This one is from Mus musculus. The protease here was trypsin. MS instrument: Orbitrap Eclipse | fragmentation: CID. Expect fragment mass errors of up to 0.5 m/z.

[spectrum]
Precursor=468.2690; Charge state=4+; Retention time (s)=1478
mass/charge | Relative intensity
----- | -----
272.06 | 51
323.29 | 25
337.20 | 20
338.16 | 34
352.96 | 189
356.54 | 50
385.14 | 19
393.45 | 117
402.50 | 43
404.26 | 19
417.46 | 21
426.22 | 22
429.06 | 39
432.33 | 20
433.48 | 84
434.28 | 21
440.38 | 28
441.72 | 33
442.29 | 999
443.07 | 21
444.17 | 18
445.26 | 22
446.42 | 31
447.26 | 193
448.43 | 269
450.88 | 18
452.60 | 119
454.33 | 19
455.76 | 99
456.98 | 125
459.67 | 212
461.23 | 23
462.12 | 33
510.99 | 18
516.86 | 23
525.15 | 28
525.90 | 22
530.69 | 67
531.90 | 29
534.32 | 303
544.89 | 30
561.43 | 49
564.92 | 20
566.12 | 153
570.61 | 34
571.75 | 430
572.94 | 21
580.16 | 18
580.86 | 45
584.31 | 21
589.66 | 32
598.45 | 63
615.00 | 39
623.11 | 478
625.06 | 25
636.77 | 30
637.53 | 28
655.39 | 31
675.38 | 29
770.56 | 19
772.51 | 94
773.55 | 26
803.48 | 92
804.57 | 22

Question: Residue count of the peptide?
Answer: Peptide length = 10 residues.

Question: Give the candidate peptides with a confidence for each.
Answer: (+304.21)-QQNQHPEK(+304.21)PR, probability 0.99

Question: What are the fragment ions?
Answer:
y6++: 534.32
y3++: 352.96
b9+++: 566.12
y5-H2O++: 456.98
b4: 803.48
b1: 433.48
y7++: 598.45
b2: 561.43
b3: 675.38
b4 13C: 804.57
b1 13C: 434.28

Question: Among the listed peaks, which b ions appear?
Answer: b1, b2, b3, b4 and b9.